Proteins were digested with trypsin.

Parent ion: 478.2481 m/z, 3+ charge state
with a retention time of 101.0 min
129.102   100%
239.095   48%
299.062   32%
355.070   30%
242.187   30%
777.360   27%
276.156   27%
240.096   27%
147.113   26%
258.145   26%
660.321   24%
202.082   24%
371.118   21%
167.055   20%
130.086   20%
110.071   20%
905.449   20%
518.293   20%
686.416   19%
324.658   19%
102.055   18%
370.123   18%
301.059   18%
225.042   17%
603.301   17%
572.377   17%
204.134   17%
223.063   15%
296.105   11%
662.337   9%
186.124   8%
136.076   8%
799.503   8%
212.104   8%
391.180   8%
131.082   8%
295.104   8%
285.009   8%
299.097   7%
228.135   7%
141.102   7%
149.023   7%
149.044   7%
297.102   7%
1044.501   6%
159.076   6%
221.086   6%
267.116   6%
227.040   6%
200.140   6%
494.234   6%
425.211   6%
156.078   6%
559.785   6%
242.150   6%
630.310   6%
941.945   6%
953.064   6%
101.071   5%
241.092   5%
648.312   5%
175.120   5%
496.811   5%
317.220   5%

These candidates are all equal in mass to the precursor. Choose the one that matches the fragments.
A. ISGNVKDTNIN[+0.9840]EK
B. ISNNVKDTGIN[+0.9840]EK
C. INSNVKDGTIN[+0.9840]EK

C, namely INSNVKDGTIN[+0.9840]EK.

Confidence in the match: near certain
Assignments:
129.102,y_1-18
777.360,y_7
276.156,y_2
147.113,y_1
258.145,y_2-18
660.321,y_12^2+
130.086,y_1-17
905.449,y_8
102.055,imm(E)
603.301,y_11^2+
662.337,y_6
391.180,y_3
228.135,b_2
200.140,a_2
559.785,y_10^2+